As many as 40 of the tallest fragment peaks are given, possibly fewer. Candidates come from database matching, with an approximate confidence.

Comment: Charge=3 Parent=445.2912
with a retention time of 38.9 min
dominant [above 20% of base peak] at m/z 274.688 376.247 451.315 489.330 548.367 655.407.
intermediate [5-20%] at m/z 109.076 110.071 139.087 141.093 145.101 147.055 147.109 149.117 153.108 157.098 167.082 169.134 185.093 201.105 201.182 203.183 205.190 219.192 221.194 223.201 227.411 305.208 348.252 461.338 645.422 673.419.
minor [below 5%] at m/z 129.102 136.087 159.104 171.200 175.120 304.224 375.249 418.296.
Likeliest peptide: (+304.21)-ALPSIPK(+304.21) - 95%
Mods: an iTRAQ 8-plex tag on the N-terminus and an iTRAQ 8-plex tag on K7 | Molecular formula: C48[13C]14H108N14[15N]2O15 | Precursor error: -5.4 ppm | Matched intensity: 62% | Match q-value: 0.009 | Measured neutral mass: 1332.852 Da
Interpreted peaks: 274.688 [y(2)++], 305.208 [cleaved tag], 348.252 [a(1)], 376.247 [b(1)], 451.315 [y(1)], 461.338 [a(2)], 489.330 [b(2)], 548.367 [y(2)], 645.422 [a(4)], 655.407 [b(4)-H2O], 673.419 [b(4)]

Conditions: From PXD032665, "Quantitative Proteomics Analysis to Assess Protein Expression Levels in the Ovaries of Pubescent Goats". Sample organism: Capra hircus. Recorded for this sample: strain: Anhui white goat; material: ovary; itraq mix: prepubertal and pubertal ovaries. Peptides were produced with trypsin as the protease. The mass spectrometer used for acquisition was Q Exactive HF.